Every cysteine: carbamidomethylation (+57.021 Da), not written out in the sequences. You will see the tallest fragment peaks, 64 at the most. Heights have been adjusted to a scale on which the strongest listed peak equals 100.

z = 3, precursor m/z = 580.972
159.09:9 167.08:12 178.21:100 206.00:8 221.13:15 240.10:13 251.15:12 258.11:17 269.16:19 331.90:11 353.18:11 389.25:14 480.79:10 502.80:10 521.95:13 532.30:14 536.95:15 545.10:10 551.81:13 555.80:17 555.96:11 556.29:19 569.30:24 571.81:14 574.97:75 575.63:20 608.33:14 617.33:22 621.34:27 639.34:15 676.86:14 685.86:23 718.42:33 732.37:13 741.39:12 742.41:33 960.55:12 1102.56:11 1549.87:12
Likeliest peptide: EQLEHIK(gg)THELHL
Chance of being right: 90%
Theoretical neutral mass: 1739.8955 Da | Matched intensity: 34% | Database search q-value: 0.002 | Protein: Tyrosine-protein kinase CSK (CSK, P41240) | Location: 438-450 | Organism: Homo sapiens
Marked peaks: 269.16 -> y2, 621.34 -> y9(2+), 685.86 -> y10(2+), 742.41 -> y11(2+), 258.11 -> b2, 251.15 -> y2-18, 676.86 -> y10-18(2+), 240.10 -> b2-18, 353.18 -> b3-18, 732.37 -> b6-18, 574.97 -> prec-18(3+)

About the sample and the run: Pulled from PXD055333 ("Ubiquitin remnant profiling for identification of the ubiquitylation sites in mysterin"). The sample was sourced from Homo sapiens. The sample: strain: HEK293T; material: cells; genotype: mysterin RING finger mutant (H4014N) overexpression; extract: K-ε-GG ubiquitin remnant peptide enrichment. enzyme=trypsin. The mass spectrometer used was Orbitrap Fusion Lumos, with HCD as the fragmentation method.